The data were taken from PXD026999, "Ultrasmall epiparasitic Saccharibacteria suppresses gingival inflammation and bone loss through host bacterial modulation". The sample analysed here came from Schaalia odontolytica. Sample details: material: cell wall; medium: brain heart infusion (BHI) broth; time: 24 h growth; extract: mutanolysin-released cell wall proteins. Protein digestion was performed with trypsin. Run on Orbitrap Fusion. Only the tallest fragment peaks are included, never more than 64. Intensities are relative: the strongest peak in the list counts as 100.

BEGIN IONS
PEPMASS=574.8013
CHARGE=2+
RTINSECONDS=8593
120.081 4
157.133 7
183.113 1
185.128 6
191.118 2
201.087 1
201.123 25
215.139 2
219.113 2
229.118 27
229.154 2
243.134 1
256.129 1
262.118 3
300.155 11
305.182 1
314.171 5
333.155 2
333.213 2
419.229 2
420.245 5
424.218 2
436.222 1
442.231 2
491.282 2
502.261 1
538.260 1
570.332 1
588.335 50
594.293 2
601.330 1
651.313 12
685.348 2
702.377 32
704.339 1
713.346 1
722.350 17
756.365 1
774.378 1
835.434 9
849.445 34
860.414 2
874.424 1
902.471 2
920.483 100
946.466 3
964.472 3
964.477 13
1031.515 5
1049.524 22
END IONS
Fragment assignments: 333.213 = y3 | 420.245 = y4 | 491.282 = y5 | 588.335 = y6 | 702.377 = y7 | 849.445 = y8 | 920.483 = y9 | 1049.524 = y10 | 229.118 = b2 | 300.155 = b3 | 229.154 = y2-NH3 | 685.348 = y7-NH3 | 902.471 = y9-H2O | 1031.515 = y10-H2O | 201.123 = a2 | 191.118 = int. AF-CO | 201.087 = int. EA | 219.113 = int. AF | 256.129 = int. PAS | 262.118 = int. FN | 333.155 = int. AFN | 442.231 = int. PASSV | 120.081 = Imm-F
First choice: VEAFNPASSVK, 0.99
Modified residues: none
Matched intensity: 77%
Cleavages seen: 8 of 10
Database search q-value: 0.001
Observed mass: 1147.588 Da
Order taken from the database: S9-K11